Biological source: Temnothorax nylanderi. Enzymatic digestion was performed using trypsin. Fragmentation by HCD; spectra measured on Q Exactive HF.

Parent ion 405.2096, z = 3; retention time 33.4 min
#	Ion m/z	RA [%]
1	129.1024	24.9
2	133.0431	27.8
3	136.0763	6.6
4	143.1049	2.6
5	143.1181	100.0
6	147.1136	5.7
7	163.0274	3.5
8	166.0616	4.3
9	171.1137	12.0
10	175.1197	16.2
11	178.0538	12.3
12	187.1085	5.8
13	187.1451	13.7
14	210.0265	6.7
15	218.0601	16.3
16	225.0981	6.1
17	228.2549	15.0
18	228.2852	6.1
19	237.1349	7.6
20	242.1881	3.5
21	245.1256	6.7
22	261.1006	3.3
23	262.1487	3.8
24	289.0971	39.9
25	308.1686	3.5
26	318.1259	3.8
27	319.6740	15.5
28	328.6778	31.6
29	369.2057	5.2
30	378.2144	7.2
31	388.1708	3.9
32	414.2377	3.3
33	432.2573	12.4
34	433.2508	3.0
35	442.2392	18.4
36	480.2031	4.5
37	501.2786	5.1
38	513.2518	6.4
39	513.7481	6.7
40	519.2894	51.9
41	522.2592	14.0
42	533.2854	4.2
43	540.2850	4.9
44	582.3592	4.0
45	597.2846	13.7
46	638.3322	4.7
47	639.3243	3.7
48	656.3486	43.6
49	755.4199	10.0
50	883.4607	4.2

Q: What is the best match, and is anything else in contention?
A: GLC(+57.02)GAVHSGISR
Match confidence: 0.99

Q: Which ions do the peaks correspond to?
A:
133.04: imm. C(cam)
143.12: a(2)
171.11: b(2)
175.12: y(1)
218.06: internal C(+57.02)G
225.10: internal HS
237.13: internal VH
245.13: y(2)-NH3
262.15: y(2)
289.10: internal C(+57.02)GA
319.67: y(6)-H2O^2+
328.68: y(6)^2+
369.21: y(7)-H2O^2+
378.21: y(7)^2+
388.17: b(4)
414.24: y(4)-H2O
432.26: y(4)
442.24: y(9)^2+
501.28: y(5)-H2O
513.25: y(10)-H2O^2+
513.75: y(10)-NH3^2+
519.29: y(5)
522.26: y(10)^2+
638.33: y(6)-H2O
639.32: y(6)-NH3
656.35: y(6)
755.42: y(7)
883.46: y(9)

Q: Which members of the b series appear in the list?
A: b2 and b4.

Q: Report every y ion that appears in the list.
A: y1, y2, y4, y5, y6, y7, y9 and y10.